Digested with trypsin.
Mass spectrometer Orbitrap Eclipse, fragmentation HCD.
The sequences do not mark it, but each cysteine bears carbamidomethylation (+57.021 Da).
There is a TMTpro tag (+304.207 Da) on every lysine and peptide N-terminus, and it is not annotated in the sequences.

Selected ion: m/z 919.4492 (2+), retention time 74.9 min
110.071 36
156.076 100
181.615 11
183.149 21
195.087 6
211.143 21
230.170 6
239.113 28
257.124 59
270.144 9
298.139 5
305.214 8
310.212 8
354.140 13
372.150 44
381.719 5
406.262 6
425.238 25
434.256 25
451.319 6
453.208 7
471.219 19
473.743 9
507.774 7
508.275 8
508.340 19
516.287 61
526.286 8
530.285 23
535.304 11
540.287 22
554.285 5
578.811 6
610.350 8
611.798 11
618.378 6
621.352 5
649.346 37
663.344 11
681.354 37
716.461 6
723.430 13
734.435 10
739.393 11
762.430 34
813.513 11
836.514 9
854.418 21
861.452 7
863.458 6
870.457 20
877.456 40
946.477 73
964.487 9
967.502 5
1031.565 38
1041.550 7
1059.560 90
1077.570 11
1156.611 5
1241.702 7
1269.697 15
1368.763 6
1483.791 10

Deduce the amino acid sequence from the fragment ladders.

The precursor is at m/z 919.4492, its charge is 2+, and its neutral mass is 1836.884 Da.

Here is the y series, read from the C-terminus and starting from water plus a proton (19.018):
y1 156.076: +137.058 = H
y2 257.124: +101.048 = T
y3 372.150: +115.026 = D
y4 471.219: +99.069 = V
y6 681.354: +210.135 = a gap that could be L/I + P
From the final y ion to the full peptide (MH+): 1156.54 = a gap of unknown composition

In the b series, reading runs from the N-terminus and begins at a proton (1.007):
b1 434.256: +433.249 = E with the terminal +304.21
b2 535.304: +101.048 = T
b3 649.346: +114.042 = N
b4 762.430: +113.084 = L/I
b5 877.456: +115.026 = D

From b 877.456, y 681.354 and the neutral mass: 280.09 = a gap of unknown composition

Combined: ETNLD[280.09][210.135]VDTH. These steps give only the mass of each gap. Mass does not tell L from I, so L stands for either.

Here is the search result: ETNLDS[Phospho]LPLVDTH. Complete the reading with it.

280.09 = S[Phospho]L (calculated 280.082)
210.135 = PL (calculated 210.137)
Whole peptide: calculated 1836.883 Da, measured 1836.884.

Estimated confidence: firm
Assignments:
- 110.07: imm(H)
- 156.08: y(1)
- 183.15: LP-CO internal
- 211.14: LP internal
- 239.11: y(2)-H2O
- 257.12: y(2)
- 305.21: intact tag
- 310.21: PLV internal
- 354.14: y(3)-H2O
- 372.15: y(3)
- 406.26: a(1)
- 425.24: PLVD internal
- 434.26: b(1)
- 453.21: y(4)-H2O
- 471.22: y(4)
- 526.29: PLVDT internal
- 535.30: b(2)
- 621.35: a(3)
- 649.35: b(3)
- 663.34: y(6)-H2O
- 681.35: y(6)
- 734.44: a(4)
- 762.43: b(4)
- 863.46: y(8)-H3PO4
- 870.46: prec-H3PO4++
- 877.46: b(5)
- 946.48: b(6)-H3PO4
- 1059.56: b(7)-H3PO4
- 1156.61: b(8)-H3PO4
- 1269.70: b(9)-H3PO4
- 1368.76: b(10)-H3PO4
- 1483.79: b(11)-H3PO4